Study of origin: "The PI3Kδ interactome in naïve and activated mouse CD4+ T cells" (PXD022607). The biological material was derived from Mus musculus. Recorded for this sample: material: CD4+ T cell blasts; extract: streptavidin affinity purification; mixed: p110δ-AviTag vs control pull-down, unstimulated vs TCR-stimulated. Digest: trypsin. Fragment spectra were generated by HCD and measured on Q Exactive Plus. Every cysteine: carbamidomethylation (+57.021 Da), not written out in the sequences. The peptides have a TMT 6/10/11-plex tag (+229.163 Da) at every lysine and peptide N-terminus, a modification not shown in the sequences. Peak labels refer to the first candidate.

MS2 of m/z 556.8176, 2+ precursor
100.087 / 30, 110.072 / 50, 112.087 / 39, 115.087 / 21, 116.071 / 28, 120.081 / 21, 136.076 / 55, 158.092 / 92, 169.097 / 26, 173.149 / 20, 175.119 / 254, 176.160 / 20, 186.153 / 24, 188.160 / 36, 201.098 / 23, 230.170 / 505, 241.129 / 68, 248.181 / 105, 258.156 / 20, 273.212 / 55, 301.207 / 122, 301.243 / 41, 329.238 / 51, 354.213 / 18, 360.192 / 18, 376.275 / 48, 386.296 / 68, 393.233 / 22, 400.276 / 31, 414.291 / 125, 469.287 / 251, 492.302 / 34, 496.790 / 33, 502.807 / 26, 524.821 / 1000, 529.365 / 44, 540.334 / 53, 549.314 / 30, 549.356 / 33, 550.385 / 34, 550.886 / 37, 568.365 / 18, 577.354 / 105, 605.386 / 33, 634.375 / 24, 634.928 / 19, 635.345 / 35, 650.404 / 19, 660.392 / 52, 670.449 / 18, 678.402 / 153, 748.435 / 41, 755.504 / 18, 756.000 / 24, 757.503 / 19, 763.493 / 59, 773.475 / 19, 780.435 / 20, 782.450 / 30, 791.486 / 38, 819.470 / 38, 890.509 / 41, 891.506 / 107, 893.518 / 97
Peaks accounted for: 175.119 -> y1 +R, 301.207 -> b1 +A, 414.291 -> b2 +I, 577.354 -> b3 +Y, 678.402 -> b4 +T, 791.486 -> b5 +I, 158.092 -> y1-NH3, 258.156 -> y2-CH4SO, 748.435 -> y6-CH4SO, 660.392 -> b4-H2O, 773.475 -> b5-H2O, 273.212 -> a1, 386.296 -> a2, 549.356 -> a3, 650.404 -> a4, 763.493 -> a5, 524.821 -> prec-CH4SO(2+), 112.087 -> imm. R-NH3, 136.076 -> imm. Y, 230.170 -> intact tag
Peptide: AIYTIM(+15.99)R - firm, 99%
Theoretical neutral mass: 1111.6263 Da
Explained intensity: 62%
Cleavages seen: 6 of 6
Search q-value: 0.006
Protein: Unconventional myosin-Ig (Myo1g, Q5SUA5)
Protein positions: 741-747
Observed mass: 1111.621 Da